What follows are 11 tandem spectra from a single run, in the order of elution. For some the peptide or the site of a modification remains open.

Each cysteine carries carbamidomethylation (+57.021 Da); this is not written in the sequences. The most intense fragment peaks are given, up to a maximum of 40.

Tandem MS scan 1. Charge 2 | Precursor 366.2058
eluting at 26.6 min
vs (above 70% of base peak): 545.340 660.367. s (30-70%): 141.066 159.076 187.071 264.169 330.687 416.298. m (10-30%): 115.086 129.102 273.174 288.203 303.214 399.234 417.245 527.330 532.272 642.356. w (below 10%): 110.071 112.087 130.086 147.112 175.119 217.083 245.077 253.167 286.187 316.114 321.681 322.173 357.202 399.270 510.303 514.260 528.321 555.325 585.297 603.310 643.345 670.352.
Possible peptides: unidentified

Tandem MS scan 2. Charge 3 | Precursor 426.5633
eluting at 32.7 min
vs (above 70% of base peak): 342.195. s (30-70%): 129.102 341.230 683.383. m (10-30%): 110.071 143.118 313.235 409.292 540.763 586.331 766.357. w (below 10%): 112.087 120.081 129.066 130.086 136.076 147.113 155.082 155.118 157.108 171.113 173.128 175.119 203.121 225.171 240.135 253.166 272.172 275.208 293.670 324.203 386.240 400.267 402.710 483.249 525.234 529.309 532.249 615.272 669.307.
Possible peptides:
- EYKPNEIEKK (prob. 60%)
Fragment assignments: {"y1-H2O": 129.10, "b5-NH3": 615.27, "y1": 147.11, "y1-NH3": 130.09, "immonium Y": 136.08, "y3-H2O": 386.24, "y2": 275.21}

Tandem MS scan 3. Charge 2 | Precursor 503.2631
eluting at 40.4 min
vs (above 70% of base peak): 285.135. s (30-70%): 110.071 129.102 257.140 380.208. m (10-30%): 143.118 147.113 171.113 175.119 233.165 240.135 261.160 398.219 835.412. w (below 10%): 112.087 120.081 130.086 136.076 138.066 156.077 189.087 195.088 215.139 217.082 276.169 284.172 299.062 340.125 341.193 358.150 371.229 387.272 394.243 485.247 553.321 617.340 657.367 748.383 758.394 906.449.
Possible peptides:
- VASMIYGHK (prob. 98%)
Precursor error: +0.3 ppm
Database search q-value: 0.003
Fragment assignments: {"immonium H": 110.07, "y1-H2O": 129.10, "a2": 143.12, "y7": 835.41, "b2": 171.11, "y1": 147.11, "b3-H2O": 240.14, "y8": 906.45, "y5": 617.34, "y1-NH3": 130.09, "immonium Y": 136.08, "y2": 284.17, "y3": 341.19, "y6": 748.38, "int YGH": 358.15}

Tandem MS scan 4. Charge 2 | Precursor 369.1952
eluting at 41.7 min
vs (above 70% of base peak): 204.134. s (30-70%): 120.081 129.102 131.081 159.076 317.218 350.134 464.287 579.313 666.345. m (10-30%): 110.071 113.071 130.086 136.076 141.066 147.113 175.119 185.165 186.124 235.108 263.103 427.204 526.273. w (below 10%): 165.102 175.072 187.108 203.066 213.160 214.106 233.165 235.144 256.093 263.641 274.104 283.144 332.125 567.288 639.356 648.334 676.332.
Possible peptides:
- ASDFIGK (prob. 95%)
Precursor error: +0.4 ppm
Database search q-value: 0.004
Fragment assignments: {"y2": 204.13, "y6": 666.35, "immonium F": 120.08, "a2": 131.08, "y3": 317.22, "y5": 579.31, "int SDF": 350.13, "y4": 464.29, "b2": 159.08, "y1-H2O": 129.10, "int DF": 263.10, "y1": 147.11, "int DF-CO": 235.11, "y2-H2O": 186.12, "y1-NH3": 130.09, "b2-H2O": 141.07, "b3-H2O": 256.09, "y6-H2O": 648.33, "int SD": 203.07, "b3": 274.10, "int SDF-H2O": 332.13, "int SD-CO": 175.07, "y2-NH3": 187.11}

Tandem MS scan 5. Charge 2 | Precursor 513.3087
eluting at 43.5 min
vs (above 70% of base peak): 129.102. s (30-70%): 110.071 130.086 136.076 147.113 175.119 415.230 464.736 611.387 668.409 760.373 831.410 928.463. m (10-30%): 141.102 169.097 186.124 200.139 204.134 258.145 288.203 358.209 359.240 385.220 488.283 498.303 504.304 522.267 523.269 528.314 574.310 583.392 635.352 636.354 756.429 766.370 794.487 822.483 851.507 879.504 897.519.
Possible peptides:
- IRDIIGPGGK (prob. 95%)
- IREVIGPGGK (prob. 5%)
Precursor error: -0.1 ppm
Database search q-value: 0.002
Fragment assignments under the best match: {"y1-H2O": 129.10, "b6": 668.41, "y1": 147.11, "y5": 415.23, "y1-NH3": 130.09, "b5": 611.39, "y2": 204.13, "y4": 358.21, "b9": 879.50, "a5": 583.39, "b8": 822.48, "b3": 385.22, "b4": 498.30, "a9": 851.51, "a8": 794.49, "y2-H2O": 186.12, "precursor-H2O^2": 504.30, "y8": 756.43, "y6": 528.31}

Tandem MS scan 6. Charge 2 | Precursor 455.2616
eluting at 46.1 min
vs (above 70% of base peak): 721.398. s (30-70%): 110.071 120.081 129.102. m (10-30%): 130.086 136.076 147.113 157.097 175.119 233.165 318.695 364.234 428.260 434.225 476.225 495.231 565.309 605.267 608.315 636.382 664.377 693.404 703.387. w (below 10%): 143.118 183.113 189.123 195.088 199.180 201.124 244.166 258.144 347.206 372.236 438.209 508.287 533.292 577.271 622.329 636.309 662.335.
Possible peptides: unknown

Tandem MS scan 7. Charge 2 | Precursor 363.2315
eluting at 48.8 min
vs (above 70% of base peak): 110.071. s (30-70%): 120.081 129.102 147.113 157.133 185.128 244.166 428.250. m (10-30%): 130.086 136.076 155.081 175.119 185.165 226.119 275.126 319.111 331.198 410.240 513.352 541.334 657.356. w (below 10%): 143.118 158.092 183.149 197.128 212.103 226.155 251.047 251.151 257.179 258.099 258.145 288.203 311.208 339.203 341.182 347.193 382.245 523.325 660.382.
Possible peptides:
- ALIPSPK (prob. 95%)
Precursor error: +0.2 ppm
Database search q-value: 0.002
Fragment assignments: {"y1-H2O": 129.10, "a2": 157.13, "y2": 244.17, "y1": 147.11, "y4": 428.25, "b2": 185.13, "y1-NH3": 130.09, "y4-H2O": 410.24, "y5": 541.33, "y3": 331.20, "y2-H2O": 226.16, "y5-H2O": 523.33}

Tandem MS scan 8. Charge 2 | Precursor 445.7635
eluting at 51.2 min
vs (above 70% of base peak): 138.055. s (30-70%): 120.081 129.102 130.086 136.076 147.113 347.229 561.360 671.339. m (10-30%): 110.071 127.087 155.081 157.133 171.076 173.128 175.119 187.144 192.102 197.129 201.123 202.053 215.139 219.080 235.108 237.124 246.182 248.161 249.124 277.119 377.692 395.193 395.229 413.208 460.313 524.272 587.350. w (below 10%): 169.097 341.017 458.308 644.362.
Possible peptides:
- ESLTITVK (prob. 95%)
Precursor error: +0.4 ppm
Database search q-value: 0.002
Fragment assignments: {"y1": 147.11, "y1-H2O": 129.10, "y5": 561.36, "y1-NH3": 130.09, "y3": 347.23, "y4": 460.31, "y2": 246.18}

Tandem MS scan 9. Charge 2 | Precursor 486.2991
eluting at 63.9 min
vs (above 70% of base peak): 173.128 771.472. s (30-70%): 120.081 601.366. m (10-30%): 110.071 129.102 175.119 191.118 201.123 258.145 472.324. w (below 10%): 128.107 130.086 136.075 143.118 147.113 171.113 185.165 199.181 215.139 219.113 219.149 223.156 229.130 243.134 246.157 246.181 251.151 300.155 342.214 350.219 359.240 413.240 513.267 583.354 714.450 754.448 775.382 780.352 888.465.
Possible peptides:
- SLGLEILAR (prob. 99%)
Precursor error: +2.6 ppm
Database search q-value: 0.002
Fragment assignments: {"a2": 173.13, "y7": 771.47, "y5": 601.37, "b2": 201.12, "y4": 472.32, "b3": 258.15, "y1": 175.12, "y6": 714.45, "int LG-CO": 143.12, "y3": 359.24, "int LG": 171.11, "int LE": 243.13, "int GLE": 300.16, "y2": 246.16, "int LE-CO": 215.14, "int LGLE": 413.24, "y2-NH3": 229.13, "y3-NH3": 342.21, "y5-H2O": 583.35, "y7-NH3": 754.45}

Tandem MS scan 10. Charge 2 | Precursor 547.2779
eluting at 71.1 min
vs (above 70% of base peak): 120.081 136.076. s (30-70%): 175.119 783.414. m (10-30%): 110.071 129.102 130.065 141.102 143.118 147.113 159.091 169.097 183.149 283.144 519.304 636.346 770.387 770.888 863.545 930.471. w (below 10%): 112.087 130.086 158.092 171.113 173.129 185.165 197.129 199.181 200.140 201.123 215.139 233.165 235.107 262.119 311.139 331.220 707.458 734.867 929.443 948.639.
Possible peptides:
- YFFSNLFR (prob. 85%)
Precursor error: +1.8 ppm
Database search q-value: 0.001
Fragment assignments: {"immonium F": 120.08, "immonium Y": 136.08, "y6": 783.41, "y1": 175.12, "a2": 283.14, "y5": 636.35, "int FS": 235.11, "y1-NH3": 158.09, "immonium R-NH3": 112.09, "b2": 311.14}

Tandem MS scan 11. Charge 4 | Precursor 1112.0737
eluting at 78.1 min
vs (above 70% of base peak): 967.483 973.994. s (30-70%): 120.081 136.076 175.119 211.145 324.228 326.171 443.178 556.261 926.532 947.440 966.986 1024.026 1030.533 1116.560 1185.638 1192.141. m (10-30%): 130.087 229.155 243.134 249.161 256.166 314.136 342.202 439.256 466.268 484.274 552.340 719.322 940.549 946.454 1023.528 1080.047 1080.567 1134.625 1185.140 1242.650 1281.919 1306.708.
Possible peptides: no confident match

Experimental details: Digestion protease: trypsin. Instrument used: Orbitrap Exploris 480. Fragmentation used: HCD.